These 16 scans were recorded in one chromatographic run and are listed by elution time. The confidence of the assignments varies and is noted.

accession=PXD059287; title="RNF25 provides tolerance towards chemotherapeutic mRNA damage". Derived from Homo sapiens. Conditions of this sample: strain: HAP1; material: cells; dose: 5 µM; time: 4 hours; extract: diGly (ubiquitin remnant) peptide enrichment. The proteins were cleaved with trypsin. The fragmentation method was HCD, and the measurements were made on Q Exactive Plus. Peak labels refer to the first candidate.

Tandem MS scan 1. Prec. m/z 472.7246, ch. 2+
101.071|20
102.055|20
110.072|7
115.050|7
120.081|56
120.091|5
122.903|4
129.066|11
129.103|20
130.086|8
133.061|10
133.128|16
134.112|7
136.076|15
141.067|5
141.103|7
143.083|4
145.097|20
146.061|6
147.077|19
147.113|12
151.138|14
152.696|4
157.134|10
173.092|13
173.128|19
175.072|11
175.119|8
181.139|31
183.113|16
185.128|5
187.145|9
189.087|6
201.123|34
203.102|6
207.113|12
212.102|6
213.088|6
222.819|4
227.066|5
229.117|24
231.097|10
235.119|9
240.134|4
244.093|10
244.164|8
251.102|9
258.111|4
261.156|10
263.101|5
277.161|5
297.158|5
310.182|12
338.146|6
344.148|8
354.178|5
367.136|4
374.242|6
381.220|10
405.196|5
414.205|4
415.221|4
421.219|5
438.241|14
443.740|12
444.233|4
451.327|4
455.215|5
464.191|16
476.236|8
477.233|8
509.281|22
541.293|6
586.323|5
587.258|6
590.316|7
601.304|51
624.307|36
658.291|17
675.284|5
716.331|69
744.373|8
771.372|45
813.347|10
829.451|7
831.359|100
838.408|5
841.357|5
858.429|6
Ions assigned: y1 (181.14), y2 (310.18), y3 (438.24), y4 (601.30), y5 (716.33), y6 (831.36), b2 (229.12), b3 (344.15), y6-H2O (813.35), a2 (201.12), imm(Q) (101.07), imm(E) (102.06), imm(Y) (136.08)
Top hit: LDDYQER(+6) (0.99)
Mass error: +0.4 ppm; Cleavages seen: 6 of 6; Order taken from the database: none

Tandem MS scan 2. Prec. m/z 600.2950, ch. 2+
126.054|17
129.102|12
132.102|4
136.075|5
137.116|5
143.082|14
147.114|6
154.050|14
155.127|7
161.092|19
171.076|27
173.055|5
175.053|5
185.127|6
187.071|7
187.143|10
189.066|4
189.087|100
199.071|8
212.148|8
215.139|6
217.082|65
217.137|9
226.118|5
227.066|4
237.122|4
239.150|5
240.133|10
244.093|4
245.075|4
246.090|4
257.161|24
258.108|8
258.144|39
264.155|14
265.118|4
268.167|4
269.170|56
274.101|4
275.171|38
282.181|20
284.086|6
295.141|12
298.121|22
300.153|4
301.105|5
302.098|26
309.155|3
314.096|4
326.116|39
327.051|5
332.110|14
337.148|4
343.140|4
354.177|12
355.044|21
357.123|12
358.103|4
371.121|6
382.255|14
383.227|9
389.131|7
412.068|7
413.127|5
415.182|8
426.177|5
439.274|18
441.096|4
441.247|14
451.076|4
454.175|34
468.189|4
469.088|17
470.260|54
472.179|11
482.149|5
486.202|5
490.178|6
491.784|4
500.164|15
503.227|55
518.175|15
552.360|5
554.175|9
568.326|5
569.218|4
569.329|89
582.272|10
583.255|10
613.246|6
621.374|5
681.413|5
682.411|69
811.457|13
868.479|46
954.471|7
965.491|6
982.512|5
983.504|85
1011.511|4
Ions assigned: y1 (185.13), y2 (282.18), y3 (383.23), y4 (470.26), y5 (569.33), y6 (682.41), y7 (811.46), y8 (868.48), y9 (983.50), b2 (217.08), b3 (332.11), b4 (389.13), b5 (518.18), y9-H2O (965.49), b2-H2O (199.07), b3-H2O (314.10), b4-H2O (371.12), b5-H2O (500.16), b6-H2O (613.25), a2 (189.09), a5 (490.18), int DG (173.06), int GE (187.07), int ED-H2O (227.07), int ED (245.08), int EDG-H2O (284.09), int EDG (302.10), int DGEI (415.18)
Top hit: SEDGEIVSTPR(+10) (0.99)
Mass error: +4.1 ppm; Cleavages seen: 9 of 10; Order taken from the database: S1-E2

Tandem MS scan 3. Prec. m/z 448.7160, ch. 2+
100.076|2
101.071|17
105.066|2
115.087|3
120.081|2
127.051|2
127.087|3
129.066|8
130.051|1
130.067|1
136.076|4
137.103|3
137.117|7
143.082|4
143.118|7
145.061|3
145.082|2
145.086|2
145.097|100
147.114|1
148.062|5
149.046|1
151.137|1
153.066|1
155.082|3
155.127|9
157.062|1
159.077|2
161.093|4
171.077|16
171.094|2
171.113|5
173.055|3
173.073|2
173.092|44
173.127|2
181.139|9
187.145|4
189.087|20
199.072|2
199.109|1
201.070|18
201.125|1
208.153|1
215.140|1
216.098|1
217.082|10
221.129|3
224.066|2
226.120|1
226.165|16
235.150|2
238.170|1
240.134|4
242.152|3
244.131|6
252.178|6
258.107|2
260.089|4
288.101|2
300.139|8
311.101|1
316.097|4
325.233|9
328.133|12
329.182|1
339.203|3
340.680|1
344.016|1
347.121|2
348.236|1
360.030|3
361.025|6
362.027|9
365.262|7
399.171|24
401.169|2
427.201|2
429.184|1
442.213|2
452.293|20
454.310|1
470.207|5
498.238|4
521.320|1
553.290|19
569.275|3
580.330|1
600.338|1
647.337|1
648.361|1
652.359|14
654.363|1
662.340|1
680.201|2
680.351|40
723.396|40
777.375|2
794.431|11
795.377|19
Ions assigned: y1 (181.14), y2 (252.18), y3 (365.26), y4 (452.29), y5 (680.35), y5²⁺ (340.68), y6 (795.38), b2 (217.08), y2-NH3 (235.15), y3-NH3 (348.24), y5-H2O (662.34), b2-H2O (199.07), a2 (189.09), int C[+125.0477]SL (429.18)
Top hit: TDC[+125.0477]SLAR[+6.0201] (0.90)

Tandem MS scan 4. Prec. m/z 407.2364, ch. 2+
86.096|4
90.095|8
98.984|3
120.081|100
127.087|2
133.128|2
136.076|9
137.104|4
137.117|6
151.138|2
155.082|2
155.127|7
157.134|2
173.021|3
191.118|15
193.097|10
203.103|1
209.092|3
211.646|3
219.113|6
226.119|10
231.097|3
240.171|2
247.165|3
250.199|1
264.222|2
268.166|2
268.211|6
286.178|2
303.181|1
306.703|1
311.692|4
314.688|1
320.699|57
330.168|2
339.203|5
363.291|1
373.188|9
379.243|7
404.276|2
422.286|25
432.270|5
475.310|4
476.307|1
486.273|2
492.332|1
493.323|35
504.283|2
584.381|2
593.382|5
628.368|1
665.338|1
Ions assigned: y1 (151.14), y2 (264.22), y3 (363.29), y4 (492.33), y5 (593.38), y1-H2O (133.13), y4-NH3 (475.31), a2 (193.10), imm(L/I) (86.10), imm(Y) (136.08)
Top hit: GYTEVLK(+4) (0.85) / anything else (0.15)
Mass error: +0.1 ppm; Cleavages seen: 5 of 6; Order taken from the database: G1-Y2

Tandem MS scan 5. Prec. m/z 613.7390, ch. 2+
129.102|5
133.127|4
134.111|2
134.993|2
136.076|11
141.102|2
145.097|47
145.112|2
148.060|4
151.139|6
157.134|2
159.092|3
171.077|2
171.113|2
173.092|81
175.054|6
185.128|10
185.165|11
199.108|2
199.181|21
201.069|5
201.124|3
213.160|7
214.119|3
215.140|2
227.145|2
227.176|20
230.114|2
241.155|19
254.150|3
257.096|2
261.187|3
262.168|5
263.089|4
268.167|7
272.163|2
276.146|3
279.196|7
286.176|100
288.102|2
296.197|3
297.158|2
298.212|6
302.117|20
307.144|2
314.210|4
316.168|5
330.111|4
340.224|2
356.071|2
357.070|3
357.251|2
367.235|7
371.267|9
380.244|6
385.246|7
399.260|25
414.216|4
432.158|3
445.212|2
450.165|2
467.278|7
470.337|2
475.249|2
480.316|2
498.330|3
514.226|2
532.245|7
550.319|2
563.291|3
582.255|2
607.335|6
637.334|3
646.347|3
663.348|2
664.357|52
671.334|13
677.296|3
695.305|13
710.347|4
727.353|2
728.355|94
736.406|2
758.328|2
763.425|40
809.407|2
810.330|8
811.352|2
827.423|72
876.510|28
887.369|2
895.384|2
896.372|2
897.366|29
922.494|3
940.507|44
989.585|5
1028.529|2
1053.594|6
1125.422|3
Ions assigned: y1 (185.13), y2 (316.17), y3 (445.21), y4 (532.25), y5 (695.31), y6 (810.33), y7 (897.37), y8 (1125.42), b2 (330.11), y4-H2O (514.23), y5-H2O (677.30), a2 (302.12), imm(Y) (136.08)
Top hit: TC[+125.0477]SDYSEMR[+10.0083] (0.90)

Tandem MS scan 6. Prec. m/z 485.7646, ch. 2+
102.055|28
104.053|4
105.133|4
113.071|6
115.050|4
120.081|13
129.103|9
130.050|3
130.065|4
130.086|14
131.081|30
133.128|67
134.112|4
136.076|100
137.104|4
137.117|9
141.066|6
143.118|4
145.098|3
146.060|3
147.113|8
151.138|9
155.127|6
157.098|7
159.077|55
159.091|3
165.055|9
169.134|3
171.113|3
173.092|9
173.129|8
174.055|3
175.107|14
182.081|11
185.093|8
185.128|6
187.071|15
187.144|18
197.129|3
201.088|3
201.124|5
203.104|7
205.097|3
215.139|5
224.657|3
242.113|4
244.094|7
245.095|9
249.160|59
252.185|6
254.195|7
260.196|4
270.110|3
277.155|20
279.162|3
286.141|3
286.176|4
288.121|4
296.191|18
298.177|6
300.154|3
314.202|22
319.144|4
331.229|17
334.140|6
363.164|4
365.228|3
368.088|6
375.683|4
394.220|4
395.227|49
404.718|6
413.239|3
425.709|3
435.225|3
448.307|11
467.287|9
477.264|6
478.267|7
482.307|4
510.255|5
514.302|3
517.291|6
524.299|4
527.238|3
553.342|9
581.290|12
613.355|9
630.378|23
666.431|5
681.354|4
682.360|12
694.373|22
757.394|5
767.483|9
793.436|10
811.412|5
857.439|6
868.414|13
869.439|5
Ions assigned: y1 (151.14), y2 (298.18), y3 (395.23), y4 (510.26), y5 (581.29), y6 (694.37), y7 (857.44), b2 (277.16), y1-H2O (133.13), y1-NH3 (134.11), y3-CH4SO (331.23), y5-CH4SO (517.29), y6-CH4SO (630.38), y7-CH4SO (793.44), a2 (249.16), int LAD (300.15), imm(M) (104.05), imm(Y) (136.08)
Top hit: LYLADPM(ox)K(+4) (0.99)
Mass error: +0.3 ppm; Cleavages seen: 7 of 7; Order taken from the database: none

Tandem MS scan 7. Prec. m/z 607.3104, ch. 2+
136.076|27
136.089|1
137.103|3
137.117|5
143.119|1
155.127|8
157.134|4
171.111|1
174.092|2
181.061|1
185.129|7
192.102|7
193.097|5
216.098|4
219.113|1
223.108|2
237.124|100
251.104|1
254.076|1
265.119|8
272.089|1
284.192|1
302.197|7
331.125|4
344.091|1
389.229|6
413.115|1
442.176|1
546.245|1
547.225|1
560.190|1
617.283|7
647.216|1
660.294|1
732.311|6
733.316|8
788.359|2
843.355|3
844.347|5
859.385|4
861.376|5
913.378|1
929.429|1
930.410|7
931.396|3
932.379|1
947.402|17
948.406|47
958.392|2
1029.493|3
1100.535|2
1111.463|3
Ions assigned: y1 (155.13), y3 (546.25), y4 (660.29), y5 (788.36), y6 (859.39), y7 (930.41), y8 (1029.49), y9 (1100.54), b2 (185.13), b3 (284.19), y1-H2O (137.12), y7-NH3 (913.38), a2 (157.13), imm(Y) (136.08)
Top hit: IAVAAQNC[+125.0477]YK[+8.0142] (0.90)

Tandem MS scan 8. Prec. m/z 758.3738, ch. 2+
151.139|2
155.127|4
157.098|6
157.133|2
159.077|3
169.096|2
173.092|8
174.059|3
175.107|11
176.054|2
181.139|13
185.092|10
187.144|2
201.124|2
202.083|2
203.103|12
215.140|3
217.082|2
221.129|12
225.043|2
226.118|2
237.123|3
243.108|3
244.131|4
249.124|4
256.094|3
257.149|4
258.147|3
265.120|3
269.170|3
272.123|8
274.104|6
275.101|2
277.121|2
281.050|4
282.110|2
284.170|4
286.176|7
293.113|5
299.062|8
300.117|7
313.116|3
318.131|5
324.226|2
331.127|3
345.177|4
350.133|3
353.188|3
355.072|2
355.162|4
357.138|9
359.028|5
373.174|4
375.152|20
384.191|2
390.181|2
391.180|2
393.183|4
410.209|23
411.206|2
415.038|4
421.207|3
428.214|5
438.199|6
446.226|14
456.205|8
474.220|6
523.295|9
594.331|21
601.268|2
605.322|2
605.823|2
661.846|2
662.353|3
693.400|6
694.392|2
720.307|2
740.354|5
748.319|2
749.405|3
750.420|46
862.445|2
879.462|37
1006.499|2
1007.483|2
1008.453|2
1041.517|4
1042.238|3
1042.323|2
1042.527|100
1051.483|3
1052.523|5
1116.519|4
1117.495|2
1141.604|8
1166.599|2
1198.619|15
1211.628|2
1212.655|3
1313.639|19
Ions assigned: y1 (181.14), y3 (353.19), y4 (410.21), y5 (523.30), y6 (594.33), y7 (693.40), y8 (750.42), y9 (879.46), y10 (1042.53), y11 (1141.60), y12 (1198.62), y13 (1313.64), b2 (203.10), b3 (318.13), b4 (375.15), b5 (474.22), y4-NH3 (393.18), y9-NH3 (862.45), b2-H2O (185.09), b3-H2O (300.12), b4-H2O (357.14), b5-H2O (456.21), b7-H2O (748.32), a2 (175.11), a5 (446.23), int GV (157.10), int TD (217.08), int TDG-H2O (256.09), int YE-CO (265.12), int DGV (272.12), int TDG (274.10), int YE-H2O (275.10), int YE (293.11), int YEG (350.13), int TDGV (373.17)
Top hit: TTDGVYEGVAIGGDR(+6) (0.99)
Mass error: +1.5 ppm; Cleavages seen: 12 of 14; Order taken from the database: G13-D14

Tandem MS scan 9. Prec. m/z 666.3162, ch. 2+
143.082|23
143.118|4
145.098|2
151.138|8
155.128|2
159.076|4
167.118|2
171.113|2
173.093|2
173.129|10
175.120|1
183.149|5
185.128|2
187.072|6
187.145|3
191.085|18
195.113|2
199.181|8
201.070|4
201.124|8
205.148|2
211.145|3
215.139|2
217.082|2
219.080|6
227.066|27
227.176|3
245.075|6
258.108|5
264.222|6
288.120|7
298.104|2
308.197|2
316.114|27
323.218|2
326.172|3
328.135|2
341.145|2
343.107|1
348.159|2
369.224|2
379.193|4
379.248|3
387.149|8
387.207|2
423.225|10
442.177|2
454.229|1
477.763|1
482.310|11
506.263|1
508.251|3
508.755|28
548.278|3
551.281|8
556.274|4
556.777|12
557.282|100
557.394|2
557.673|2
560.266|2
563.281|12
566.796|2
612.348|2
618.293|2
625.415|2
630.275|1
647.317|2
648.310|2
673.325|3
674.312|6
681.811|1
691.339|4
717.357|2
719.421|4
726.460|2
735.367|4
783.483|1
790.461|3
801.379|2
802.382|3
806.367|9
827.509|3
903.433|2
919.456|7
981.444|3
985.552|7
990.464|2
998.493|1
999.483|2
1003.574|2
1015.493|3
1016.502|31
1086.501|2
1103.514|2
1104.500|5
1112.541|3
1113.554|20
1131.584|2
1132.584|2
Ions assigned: y1 (151.14), y2 (379.19), y4 (563.28), y5 (691.34), y6 (806.37), y7 (919.46), y8 (1016.50), y8²⁺ (508.76), y9 (1113.55), y9²⁺ (557.28), b2 (219.08), y5-H2O (673.33), y5-NH3 (674.31), y8-H2O (998.49), y8-NH3 (999.48), y9-H2O²⁺ (548.28), b2-H2O (201.07), a2 (191.09), int PP-CO (167.12), int PL-CO (183.15), int PP (195.11), int PL (211.15), int PPL (308.20), int PLD (326.17), int DQP (341.15), int PPLD (423.23), int PLDQ (454.23), int PPLDQ (551.28)
Top hit: SMPPLDQPSC[+125.0477]K[+4.0251] (0.90)

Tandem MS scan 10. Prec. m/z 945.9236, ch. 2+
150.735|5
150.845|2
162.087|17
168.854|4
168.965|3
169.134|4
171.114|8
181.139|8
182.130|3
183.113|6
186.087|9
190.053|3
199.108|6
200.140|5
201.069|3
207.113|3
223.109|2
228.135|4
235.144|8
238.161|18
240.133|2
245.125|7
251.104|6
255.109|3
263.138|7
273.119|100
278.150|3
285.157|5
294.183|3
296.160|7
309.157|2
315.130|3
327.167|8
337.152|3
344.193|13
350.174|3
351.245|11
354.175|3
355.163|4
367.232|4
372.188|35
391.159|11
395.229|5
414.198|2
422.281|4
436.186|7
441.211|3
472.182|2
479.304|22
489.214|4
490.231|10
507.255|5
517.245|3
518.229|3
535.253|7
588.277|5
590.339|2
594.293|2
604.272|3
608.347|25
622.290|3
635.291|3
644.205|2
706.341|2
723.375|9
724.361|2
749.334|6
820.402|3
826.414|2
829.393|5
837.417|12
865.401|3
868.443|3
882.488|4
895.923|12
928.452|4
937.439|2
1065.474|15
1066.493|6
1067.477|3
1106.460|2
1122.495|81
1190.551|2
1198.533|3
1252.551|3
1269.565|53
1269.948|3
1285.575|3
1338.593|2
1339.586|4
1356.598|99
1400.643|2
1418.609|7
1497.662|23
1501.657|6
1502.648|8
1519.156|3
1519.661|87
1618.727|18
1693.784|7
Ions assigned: y1 (181.14), y2 (238.16), y3 (351.25), y4 (422.28), y5 (479.30), y6 (608.35), y7 (723.38), y8 (837.42), y9 (1065.47), y10 (1122.50), y11 (1269.57), y11²⁺ (635.29), y12 (1356.60), y13 (1519.66), y14 (1618.73), b3 (273.12), b4 (372.19), b5 (535.25), b6 (622.29), y6-H2O (590.34), y7-NH3 (706.34), y12-H2O (1338.59), y13-H2O (1501.66), b3-H2O (255.11), b4-H2O (354.18), b4-NH3 (355.16), b5-H2O (517.25), b5-NH3 (518.23), b6-H2O (604.27), a3 (245.13), a4 (344.19), a5 (507.26), a6 (594.29), int LG (171.11), int GQ (186.09), int QV-CO (200.14), int YS-CO (223.11), int QV (228.14), int VY-CO (235.14), int YS (251.10), int VY (263.14), int GQV (285.16), int VYS (350.17), y13-H2O+i (1502.65)
Top hit: SGQVYSFGC[+125.0477]NDEGALGR[+6.0201] (0.90)

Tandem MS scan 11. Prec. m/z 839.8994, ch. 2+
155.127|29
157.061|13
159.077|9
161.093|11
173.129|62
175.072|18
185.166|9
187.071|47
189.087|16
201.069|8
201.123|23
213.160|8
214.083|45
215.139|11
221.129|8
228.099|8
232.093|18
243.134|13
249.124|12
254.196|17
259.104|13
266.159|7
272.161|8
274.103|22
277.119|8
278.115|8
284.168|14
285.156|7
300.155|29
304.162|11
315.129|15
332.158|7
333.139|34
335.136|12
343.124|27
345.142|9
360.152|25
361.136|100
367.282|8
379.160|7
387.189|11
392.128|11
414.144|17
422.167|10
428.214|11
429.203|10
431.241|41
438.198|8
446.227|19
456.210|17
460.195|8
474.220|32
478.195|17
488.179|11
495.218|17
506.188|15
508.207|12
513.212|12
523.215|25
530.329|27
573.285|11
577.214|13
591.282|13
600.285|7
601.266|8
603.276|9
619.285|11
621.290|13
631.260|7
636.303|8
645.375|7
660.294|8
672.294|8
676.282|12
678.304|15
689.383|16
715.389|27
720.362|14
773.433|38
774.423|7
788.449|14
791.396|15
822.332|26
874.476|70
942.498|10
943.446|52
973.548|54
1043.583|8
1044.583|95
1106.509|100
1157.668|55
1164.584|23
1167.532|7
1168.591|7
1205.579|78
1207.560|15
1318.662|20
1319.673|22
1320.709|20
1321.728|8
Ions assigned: y1 (155.13), y2 (284.17), y3 (431.24), y6 (715.39), y7 (943.45), y8 (1106.51), y9 (1205.58), y10 (1318.66), b2 (175.07), b3 (232.09), b4 (361.14), b5 (474.22), b6 (573.29), y2-H2O (266.16), b2-H2O (157.06), b3-H2O (214.08), b4-H2O (343.12), b5-H2O (456.21), a4 (333.14), a5 (446.23), int SGE (274.10), int GQV (285.16), int GEI (300.16), int SGEI (387.19), int C[+125.0477]GQ (414.14), int C[+125.0477]GQV (513.21), y10+i (1319.67)
Top hit: SSGEIVYC[+125.0477]GQVFEK[+8.0142] (0.90)

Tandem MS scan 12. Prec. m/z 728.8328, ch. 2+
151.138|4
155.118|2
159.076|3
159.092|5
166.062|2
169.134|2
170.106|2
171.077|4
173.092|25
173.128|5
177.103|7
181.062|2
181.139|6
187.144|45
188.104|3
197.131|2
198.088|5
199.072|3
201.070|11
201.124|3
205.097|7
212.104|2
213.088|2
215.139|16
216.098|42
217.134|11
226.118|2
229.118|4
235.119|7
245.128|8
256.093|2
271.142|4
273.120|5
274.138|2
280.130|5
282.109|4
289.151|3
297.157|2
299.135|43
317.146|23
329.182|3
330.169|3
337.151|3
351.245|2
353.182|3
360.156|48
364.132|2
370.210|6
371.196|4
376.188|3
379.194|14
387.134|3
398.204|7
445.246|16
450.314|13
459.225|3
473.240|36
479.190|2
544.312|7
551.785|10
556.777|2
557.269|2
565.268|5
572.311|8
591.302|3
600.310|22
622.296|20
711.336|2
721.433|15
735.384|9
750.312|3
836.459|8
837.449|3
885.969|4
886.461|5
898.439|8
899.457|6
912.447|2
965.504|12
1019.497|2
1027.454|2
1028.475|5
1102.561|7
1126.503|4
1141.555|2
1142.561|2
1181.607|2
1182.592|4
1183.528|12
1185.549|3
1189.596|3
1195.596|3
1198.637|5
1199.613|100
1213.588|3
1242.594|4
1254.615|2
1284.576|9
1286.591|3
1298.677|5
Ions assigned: y1 (151.14), y2 (379.19), y3 (565.27), y4 (622.30), y5 (735.38), y6 (898.44), y7 (1126.50), y8 (1183.53), y9 (1284.58), b2 (173.09), b3 (274.14), imm(W) (159.09)
Top hit: TATGC[+125.0477]YIGWC[+125.0477]K[+4.0251] (0.90)

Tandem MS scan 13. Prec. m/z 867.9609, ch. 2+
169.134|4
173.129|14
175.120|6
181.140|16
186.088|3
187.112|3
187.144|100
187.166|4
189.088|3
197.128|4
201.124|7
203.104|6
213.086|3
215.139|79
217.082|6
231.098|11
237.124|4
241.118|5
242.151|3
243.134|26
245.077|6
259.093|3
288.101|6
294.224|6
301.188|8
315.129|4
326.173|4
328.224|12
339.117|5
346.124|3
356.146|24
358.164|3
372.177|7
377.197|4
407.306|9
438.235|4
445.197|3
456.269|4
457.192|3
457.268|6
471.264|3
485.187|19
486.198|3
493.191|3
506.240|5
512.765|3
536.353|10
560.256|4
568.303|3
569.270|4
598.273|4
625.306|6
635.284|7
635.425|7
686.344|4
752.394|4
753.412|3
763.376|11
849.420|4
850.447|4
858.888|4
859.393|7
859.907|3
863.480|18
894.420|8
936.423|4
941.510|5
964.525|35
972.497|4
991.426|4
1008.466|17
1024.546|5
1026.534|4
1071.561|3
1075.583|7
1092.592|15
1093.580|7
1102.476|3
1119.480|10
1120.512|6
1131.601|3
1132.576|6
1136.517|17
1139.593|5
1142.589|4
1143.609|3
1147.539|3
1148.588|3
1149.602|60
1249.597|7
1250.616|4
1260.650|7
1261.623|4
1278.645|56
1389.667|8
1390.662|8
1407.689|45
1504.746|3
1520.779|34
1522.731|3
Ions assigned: y1 (181.14), y2 (294.22), y3 (407.31), y4 (536.35), y5 (635.43), y6 (863.48), y7 (964.53), y8 (1092.59), y9 (1149.60), y10 (1278.65), y11 (1407.69), y12 (1520.78), b2 (215.14), b3 (328.22), b4 (457.27), y9-H2O (1131.60), y9-NH3 (1132.58), y10-H2O (1260.65), y10-NH3 (1261.62), y11-H2O (1389.67), y11-NH3 (1390.66), b2-H2O (197.13), b5-H2O (568.30), a2 (187.14), int GQ (186.09), int EE-CO (231.10), int LE (243.13), int EE (259.09), int EGQ (315.13), int LEE (372.18)
Top hit: TILEEGQTC[+125.0477]VELIR[+6.0201] (0.90)

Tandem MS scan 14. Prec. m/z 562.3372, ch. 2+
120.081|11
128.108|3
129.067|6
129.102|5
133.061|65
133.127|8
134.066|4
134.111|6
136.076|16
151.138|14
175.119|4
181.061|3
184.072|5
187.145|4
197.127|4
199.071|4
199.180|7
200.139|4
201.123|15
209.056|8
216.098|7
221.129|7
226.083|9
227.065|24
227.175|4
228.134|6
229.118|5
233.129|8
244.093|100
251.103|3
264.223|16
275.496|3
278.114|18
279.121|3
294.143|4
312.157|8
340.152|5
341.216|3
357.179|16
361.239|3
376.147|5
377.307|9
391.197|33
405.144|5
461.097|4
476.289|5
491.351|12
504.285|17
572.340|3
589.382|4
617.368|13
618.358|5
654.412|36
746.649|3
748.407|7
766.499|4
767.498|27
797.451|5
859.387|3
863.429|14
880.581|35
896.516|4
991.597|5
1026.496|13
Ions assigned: y1 (151.14), y2 (264.22), y3 (377.31), y4 (491.35), y5 (654.41), y6 (767.50), y7 (880.58), b2 (244.09), b3 (357.18), y1-H2O (133.13), y1-NH3 (134.11), b2-H2O (226.08), b2-NH3 (227.07), b3-NH3 (340.15), a2 (216.10), int LI-CO (199.18), int NL-CO (200.14), int LI (227.18), int NL (228.13), int YN (278.11), int IYN (391.20), int LIYN (504.29), imm(Y) (136.08)
Top hit: DQLIYNLLK(+4) (0.99)
Mass error: +1.0 ppm; Cleavages seen: 7 of 8; Order taken from the database: D1-Q2

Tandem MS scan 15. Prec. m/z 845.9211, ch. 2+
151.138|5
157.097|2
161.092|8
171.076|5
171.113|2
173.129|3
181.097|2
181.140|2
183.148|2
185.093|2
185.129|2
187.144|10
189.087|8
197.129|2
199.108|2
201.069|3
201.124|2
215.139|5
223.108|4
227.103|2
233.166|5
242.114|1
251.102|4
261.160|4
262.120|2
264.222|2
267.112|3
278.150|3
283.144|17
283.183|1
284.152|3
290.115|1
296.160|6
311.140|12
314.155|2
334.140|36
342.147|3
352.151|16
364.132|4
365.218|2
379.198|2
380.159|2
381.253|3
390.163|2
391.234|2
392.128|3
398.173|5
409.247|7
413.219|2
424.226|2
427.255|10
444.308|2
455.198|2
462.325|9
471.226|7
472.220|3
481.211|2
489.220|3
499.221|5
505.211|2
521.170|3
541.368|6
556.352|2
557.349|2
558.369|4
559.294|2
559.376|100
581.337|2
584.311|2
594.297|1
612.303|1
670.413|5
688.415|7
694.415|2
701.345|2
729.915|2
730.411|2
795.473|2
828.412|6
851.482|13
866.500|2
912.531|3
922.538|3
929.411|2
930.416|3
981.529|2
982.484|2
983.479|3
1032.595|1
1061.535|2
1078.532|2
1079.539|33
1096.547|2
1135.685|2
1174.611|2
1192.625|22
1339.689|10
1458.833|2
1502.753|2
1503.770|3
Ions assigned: y1 (151.14), y2 (264.22), y4 (462.33), y5 (559.38), y6 (688.42), y7 (851.48), y8 (1079.54), y9 (1192.63), y10 (1339.69), y11 (1502.75), b2 (189.09), b3 (352.15), b4 (499.22), b5 (612.30), y4-H2O (444.31), y5-H2O (541.37), y6-H2O (670.41), y8-H2O (1061.54), y9-H2O (1174.61), b2-H2O (171.08), b3-H2O (334.14), b4-H2O (481.21), b5-H2O (594.30), a2 (161.09), a4 (471.23), a5 (584.31), int PT-CO (171.11), int PT-H2O (181.10), int TI-CO (187.14), int TI-H2O (197.13), int PT (199.11), int TI (215.14), int SY-CO (223.11), int EP (227.10), int FL-CO (233.17), int SY (251.10), int FL (261.16), int PPT-H2O (278.15), int YF-CO (283.14), int PPT (296.16), int YF (311.14), int LC[+125.0477]-CO (314.16), int LC[+125.0477] (342.15), int C[+125.0477]Y-CO (364.13), int SYF-H2O (380.16), int YEP (390.16), int C[+125.0477]Y (392.13), int SYF (398.17), int PPTI (409.25), int YFL (424.23), int FLC[+125.0477] (489.22), int LC[+125.0477]Y (505.21), int C[+125.0477]YE (521.17)
Top hit: TSYFLC[+125.0477]YEPPTIK[+4.0251] (0.90)

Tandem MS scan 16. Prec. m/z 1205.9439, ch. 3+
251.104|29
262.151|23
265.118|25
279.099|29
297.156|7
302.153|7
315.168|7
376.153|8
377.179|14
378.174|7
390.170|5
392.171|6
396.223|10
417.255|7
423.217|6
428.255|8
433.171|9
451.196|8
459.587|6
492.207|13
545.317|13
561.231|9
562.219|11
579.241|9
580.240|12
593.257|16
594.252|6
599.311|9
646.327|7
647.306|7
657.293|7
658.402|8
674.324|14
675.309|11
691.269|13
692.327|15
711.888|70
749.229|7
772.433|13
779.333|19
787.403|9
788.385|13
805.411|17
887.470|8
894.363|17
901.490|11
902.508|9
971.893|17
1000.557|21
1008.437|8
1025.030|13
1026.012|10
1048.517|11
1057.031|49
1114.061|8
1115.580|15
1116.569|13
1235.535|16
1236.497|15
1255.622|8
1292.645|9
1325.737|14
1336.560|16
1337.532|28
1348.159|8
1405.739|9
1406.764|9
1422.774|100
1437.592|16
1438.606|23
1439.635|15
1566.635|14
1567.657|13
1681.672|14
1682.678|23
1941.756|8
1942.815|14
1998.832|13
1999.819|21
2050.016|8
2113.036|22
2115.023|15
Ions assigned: y2 (417.26), y3 (545.32), y4 (658.40), y5 (772.43), y6 (901.49), y7 (1000.56), y8 (1115.58), y10 (1325.74), y11 (1422.77), y11²⁺ (711.89), y18 (2113.04), y18²⁺ (1057.03), b2 (279.10), b4 (492.21), b5 (579.24), b6 (692.33), b7 (805.41), y11-NH3 (1405.74), y18-CH4SO²⁺ (1025.03), y18-NH3²⁺ (1048.52), b5-H2O (561.23), b5-NH3 (562.22), b6-H2O (674.32), b6-NH3 (675.31), b7-H2O (787.40), b7-NH3 (788.39), a2 (251.10), int NSL-H2O (297.16), int NSL (315.17), int NSLL (428.26), b5+i (580.24)
Top hit: DYVNSLLVQGGVGSLPGTSNSM(ox)PPLDVENIQK(gg)R selected as M+1 (0.80) / DYVNSLLVQGGVGSLP(ox)GTSNSMPPLDVENIQK(gg)R selected as M+1 (0.05) / anything else (0.15)
The site of the modification is ambiguous.